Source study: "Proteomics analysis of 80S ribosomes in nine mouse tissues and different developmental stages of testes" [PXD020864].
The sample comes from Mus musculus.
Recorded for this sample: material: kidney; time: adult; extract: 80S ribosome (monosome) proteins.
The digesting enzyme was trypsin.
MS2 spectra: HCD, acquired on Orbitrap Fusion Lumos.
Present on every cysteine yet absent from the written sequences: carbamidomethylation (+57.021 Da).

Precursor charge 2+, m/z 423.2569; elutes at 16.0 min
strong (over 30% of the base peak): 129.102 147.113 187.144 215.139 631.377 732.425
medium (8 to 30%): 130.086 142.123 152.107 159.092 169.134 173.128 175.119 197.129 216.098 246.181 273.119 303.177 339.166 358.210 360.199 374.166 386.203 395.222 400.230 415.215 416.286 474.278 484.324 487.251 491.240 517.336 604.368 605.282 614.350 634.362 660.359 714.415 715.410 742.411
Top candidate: LTNTGIVK
Est. probability: 99%
Mods: none; Formula: C37H68N10O12; Calculated monoisotopic mass: 844.5018 Da; Bond coverage: 7 of 7; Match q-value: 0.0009; Precursor neutral mass: 844.499 Da; Order not fixed by the main ion series: none
Explained peaks: y7 at 732.425, y6 at 631.377, a2 at 187.144, b2 at 215.139, y1 at 147.113, y1-H2O at 129.102, y2 at 246.181, b2-H2O at 197.129, y5 at 517.336, TN internal at 216.098, NTGI internal at 386.203, NTG internal at 273.119, y6-NH3 at 614.350, y4 at 416.286, y1-NH3 at 130.086, y7-H2O at 714.415, TNTG internal at 374.166, b5 at 487.251